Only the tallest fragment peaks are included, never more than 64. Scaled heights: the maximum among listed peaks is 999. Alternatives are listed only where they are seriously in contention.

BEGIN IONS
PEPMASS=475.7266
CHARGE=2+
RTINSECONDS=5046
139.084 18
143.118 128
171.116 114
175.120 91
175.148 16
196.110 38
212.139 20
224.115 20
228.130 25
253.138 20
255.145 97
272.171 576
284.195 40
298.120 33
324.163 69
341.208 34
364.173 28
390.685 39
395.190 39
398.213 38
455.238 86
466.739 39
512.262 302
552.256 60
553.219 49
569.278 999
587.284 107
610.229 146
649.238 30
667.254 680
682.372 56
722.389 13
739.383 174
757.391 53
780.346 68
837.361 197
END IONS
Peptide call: LGLGGGGS[Phospho]PR (secure)
Formula: C36H64N13O15P | Theoretical neutral mass: 949.4382 Da | Error: +0.4 ppm | Explained intensity: 83% | Bonds covered: 7 of 9 | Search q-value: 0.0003 | Measured neutral mass: 949.439 Da | Order not fixed by the main ion series: G6-S8
Identified fragments: y1 at 175.120, y2 at 272.171, y5 at 553.219, y6 at 610.229, y7 at 667.254, y8 at 780.346, y9 at 837.361, b3 at 284.195, y2-17 at 255.145, y4-98 at 398.213, y5-98 at 455.238, y6-98 at 512.262, y7-98 at 569.278, y7-18 at 649.238, y8-98 at 682.372, y9-98 at 739.383, a2 at 143.118

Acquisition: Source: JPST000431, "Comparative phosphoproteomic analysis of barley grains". Sample details: organism: Hordeum vulgare; material: seed embryo; extract: phosphopeptide enrichment (HAMMOC). Proteins were proteolysed with trypsin. Instrument = TripleTOF 5600.